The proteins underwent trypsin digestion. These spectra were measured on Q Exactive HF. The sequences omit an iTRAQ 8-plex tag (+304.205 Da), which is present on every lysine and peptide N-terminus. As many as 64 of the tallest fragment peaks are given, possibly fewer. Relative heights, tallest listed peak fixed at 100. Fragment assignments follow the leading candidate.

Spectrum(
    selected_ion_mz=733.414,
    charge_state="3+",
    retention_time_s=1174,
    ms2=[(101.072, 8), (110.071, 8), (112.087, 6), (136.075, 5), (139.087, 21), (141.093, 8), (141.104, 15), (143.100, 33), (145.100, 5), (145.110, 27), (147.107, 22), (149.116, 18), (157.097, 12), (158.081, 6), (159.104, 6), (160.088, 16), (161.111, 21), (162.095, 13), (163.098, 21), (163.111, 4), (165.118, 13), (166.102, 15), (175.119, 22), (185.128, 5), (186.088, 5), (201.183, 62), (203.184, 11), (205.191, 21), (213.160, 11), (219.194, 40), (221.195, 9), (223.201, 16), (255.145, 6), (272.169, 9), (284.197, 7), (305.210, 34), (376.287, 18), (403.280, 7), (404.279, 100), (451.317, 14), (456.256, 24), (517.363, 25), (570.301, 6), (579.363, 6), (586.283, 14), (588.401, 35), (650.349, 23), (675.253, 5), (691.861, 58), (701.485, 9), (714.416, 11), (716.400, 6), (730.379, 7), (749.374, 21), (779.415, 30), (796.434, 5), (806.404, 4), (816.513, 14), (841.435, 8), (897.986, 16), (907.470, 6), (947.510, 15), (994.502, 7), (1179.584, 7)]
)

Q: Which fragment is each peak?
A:
| m/z | ion |
|---|---|
| 101.072 | immonium Q |
| 112.087 | immonium R-NH3 |
| 157.097 | internal-VG |
| 175.119 | y1 |
| 185.128 | internal-IA |
| 186.088 | internal-GQ |
| 255.145 | y2-NH3 |
| 272.169 | y2 |
| 305.210 | tag ion |
| 376.287 | a1 |
| 404.279 | b1 |
| 456.256 | y4 |
| 517.363 | b2 |
| 570.301 | y10²⁺ |
| 588.401 | b3 |
| 691.861 | y13²⁺ |
| 701.485 | b4 |
| 749.374 | y14²⁺ |
| 779.415 | y7-NH3 |
| 796.434 | y7 |
| 816.513 | b5 |
| 841.435 | y16²⁺ |
| 897.986 | y17²⁺ |
| 907.470 | y8-NH3 |
| 994.502 | y9-NH3 |
| 1179.584 | y11-NH3 |

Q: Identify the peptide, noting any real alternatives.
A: {"VIAIN[Deamidated]SVGQSQPSRPSPR": 0.99}

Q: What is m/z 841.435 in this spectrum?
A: Assignment for m/z 841.435: y16²⁺, i.e. the last 16 residues (AINSVGQSQPSRPSPR), charge 2+.

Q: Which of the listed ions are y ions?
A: y1, y2, y4, y7, y10, y13, y14, y16 and y17.

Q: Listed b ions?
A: b1, b2, b3, b4 and b5.

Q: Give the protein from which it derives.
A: Neural cell adhesion molecule L1 (A0A3Q1GDH6), residues 719 to 736; the same sequence is also encoded elsewhere (other genes: 9).